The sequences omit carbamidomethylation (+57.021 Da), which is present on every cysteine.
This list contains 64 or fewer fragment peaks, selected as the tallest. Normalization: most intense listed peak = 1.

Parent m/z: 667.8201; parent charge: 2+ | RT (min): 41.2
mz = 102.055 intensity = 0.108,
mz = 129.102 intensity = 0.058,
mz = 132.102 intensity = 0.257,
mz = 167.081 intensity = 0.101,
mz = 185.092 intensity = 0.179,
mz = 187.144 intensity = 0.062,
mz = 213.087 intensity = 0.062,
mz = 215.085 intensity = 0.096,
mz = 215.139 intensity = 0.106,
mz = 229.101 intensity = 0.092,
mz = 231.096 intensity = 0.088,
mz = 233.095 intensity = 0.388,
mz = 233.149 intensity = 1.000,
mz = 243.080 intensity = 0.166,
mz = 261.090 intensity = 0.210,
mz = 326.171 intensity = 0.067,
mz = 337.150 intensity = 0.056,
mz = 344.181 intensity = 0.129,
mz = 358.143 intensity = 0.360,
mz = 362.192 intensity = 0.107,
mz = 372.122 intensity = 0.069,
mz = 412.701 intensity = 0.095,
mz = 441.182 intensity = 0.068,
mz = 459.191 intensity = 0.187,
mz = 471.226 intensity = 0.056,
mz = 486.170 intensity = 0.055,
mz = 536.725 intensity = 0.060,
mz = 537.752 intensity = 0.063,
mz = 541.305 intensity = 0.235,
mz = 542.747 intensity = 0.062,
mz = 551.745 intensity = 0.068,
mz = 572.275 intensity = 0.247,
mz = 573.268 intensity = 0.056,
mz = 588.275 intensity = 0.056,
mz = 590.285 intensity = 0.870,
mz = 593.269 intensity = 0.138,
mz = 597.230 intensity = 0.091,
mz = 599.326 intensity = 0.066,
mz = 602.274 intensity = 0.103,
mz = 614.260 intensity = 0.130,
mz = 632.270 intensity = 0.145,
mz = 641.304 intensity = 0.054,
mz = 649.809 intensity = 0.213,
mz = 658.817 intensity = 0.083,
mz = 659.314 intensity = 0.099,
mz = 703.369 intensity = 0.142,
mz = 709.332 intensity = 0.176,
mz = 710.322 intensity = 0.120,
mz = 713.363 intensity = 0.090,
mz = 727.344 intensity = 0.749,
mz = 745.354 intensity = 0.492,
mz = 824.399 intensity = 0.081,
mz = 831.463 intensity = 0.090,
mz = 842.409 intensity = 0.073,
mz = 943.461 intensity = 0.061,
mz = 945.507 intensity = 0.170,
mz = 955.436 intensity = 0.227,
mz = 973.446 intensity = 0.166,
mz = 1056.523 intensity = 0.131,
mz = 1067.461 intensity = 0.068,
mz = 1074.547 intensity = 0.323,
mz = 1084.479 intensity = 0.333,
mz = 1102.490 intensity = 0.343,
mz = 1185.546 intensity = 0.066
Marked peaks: y1 +L = 132.102, y2 +T = 233.149, y3 +E = 362.192, y5 +PM = 590.285, y6 +L = 703.369, y7 +K = 831.463, y8 +N = 945.507, y9 +E = 1074.547, b2 +EM = 261.090, b5 +ENK = 632.270, b6 +L = 745.354, b7 +P = 842.409, b8 +M = 973.446, b9 +E = 1102.490, b9++ = 551.745, b10++ +T = 602.274, y2-H2O = 215.139, y3-H2O = 344.181, y5-H2O = 572.275, b2-H2O = 243.080, b3-H2O = 372.122, b4-H2O = 486.170, b5-H2O = 614.260, b6-H2O = 727.344, b7-H2O = 824.399, b7-H2O++ = 412.701, b8-H2O = 955.436, b9-H2O = 1084.479, b9-H2O++ = 542.747, b10-H2O++ = 593.269, a1 = 102.055, a2 = 233.095, precursor-H2O++ = 658.817, internal-ET-H2O = 213.087, internal-PM = 229.101, internal-ET = 231.096, internal-PME = 358.143, internal-PMET = 459.191, internal-LPME = 471.226, precursor-H2O++ isotope = 659.314
Proposed peptide: EMENKLPMETL, confident, 99%
Modifications: none; Chemical formula: C56H95N13O20S2; Mass error: -0.1 ppm; Observed mass: 1333.626 Da

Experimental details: Sample details: run type: standard. The data were collected using HCD fragmentation. Sample: chemically synthesised peptides.